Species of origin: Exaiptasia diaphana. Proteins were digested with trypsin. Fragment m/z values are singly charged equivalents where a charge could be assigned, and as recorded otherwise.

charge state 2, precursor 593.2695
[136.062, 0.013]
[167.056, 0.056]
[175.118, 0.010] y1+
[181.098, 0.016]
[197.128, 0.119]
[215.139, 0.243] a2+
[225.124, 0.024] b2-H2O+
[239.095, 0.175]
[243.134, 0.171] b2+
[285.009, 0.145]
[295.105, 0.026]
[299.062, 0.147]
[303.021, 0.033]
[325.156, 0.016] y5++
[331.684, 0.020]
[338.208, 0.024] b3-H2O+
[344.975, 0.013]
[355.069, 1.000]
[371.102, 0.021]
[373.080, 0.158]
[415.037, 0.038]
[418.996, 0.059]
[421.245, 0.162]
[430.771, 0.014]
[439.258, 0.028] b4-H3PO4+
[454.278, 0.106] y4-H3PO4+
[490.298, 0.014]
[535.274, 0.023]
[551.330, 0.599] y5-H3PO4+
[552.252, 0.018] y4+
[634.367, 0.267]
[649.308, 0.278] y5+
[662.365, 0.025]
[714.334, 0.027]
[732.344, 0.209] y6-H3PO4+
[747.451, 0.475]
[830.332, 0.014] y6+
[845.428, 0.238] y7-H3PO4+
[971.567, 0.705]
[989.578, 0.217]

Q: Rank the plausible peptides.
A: EIIT[Phospho]PPLS[Phospho]R
Estimated probability: 0.99
Runners-up: -